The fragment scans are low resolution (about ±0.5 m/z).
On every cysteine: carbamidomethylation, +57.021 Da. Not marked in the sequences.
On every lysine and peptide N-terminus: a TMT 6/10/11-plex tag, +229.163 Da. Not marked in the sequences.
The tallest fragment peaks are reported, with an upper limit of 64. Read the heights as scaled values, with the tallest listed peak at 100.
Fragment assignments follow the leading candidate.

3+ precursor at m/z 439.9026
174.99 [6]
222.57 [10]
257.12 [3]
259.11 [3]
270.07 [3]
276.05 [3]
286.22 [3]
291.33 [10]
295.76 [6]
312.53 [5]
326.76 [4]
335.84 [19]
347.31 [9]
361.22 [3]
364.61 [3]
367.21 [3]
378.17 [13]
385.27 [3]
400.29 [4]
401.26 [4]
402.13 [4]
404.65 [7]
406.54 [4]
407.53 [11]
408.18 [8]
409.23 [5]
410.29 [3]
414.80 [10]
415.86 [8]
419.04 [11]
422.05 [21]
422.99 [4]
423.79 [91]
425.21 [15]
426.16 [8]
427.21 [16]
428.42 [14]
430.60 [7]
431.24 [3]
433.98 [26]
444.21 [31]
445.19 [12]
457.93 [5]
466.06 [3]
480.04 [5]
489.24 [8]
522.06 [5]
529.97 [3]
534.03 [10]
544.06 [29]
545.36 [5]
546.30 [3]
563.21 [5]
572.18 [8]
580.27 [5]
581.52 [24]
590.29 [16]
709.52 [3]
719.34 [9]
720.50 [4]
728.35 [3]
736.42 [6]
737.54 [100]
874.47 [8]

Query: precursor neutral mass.
Neutral mass = 3 × (m/z − 1.00728) = 1316.686 Da.

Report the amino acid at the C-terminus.
R, arginine.

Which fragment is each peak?
347.31 (y3) | 444.21 (y4) | 222.57 (y4++) | 581.52 (y5) | 291.33 (y5++) | 728.35 (y6) | 489.24 (b2) | 590.29 (b3) | 737.54 (b4) | 874.47 (b5) | 719.34 (b4-H2O) | 572.18 (b8++ or b3-H2O) | 433.98 (precursor-H2O+++) | 445.19 (y4 isotope) | 720.50 (b4-H2O isotope)

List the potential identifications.
CVTFHPATR, probability 99%

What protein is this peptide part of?
Periodic tryptophan protein 2 (PWP2, P25635), residues 265 to 273.